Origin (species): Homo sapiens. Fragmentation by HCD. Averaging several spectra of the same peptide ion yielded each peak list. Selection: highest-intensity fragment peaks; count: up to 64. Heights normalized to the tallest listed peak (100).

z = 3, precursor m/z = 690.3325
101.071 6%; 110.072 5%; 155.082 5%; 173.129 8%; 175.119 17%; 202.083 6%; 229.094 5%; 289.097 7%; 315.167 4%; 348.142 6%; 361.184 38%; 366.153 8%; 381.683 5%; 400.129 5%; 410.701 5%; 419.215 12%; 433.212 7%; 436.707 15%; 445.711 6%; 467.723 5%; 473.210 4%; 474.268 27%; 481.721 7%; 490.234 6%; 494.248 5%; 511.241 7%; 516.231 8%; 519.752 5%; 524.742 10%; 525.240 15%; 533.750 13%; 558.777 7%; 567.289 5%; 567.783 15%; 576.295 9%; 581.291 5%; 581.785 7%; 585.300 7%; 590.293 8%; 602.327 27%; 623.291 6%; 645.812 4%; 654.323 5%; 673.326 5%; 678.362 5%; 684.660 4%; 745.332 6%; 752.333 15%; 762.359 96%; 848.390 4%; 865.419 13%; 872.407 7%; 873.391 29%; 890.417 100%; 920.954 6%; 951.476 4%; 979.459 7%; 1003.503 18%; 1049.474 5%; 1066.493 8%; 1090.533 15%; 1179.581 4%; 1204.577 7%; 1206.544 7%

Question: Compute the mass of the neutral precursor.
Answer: First m/z − 1.00728, then × 3: 2067.976 Da.

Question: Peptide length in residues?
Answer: 17 residues.

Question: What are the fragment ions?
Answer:
- y1+ +R, 175.119
- y3+ +GE, 361.184
- y4+ +L, 474.268
- y5+ +Q, 602.327
- y6+ +C[Carbamidomethyl], 762.359
- y6++, 381.683
- y7+ +Q, 890.417
- y7++, 445.711
- y8+ +L, 1003.503
- y9+ +S, 1090.533
- y10+ +N, 1204.577
- y15++, 920.954
- b2+ +NN, 229.094
- b3+ +H, 366.153
- b4+ +K, 494.248
- b5+ +E, 623.291
- b6+ +E, 752.333
- b7+ +I, 865.419
- b7++, 433.212
- b8+ +N, 979.459
- b8++, 490.234
- b9+ +S, 1066.493
- b9++, 533.750
- b10+ +L, 1179.581
- b10++, 590.293
- b11++ +Q, 654.323
- y5-NH3+, 585.300
- y6-NH3+, 745.332
- y7-H2O+, 872.407
- y7-NH3+, 873.391
- y7-H2O++, 436.707
- b3-H2O+, 348.142
- b7-NH3+, 848.390
- b8-NH3++, 481.721
- b9-NH3+, 1049.474
- b9-H2O++, 524.742
- b9-NH3++, 525.240
- b10-H2O++, 581.291
- b10-NH3++, 581.785
- b11-NH3++, 645.812
- a8+, 951.476
- prec-NH3+++, 684.660
- internal NS, 202.083
- internal QC[Carbamidomethyl], 289.097
- internal INS, 315.167
- immonium Q, 101.071
- immonium H, 110.072

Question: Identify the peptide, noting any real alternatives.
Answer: NNHKEEINSLQC[Carbamidomethyl]QLGER, near certain

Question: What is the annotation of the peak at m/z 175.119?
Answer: It is y1+ at m/z 175.119: the last residue (R), charge 1+.

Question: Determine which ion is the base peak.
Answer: m/z 890.417 is identified as y7+, representing the last 7 residues (QCQLGER), charge 1+.

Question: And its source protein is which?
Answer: Keratin, type I cytoskeletal 39 (KRT39, Q6A163), residues 232 to 248.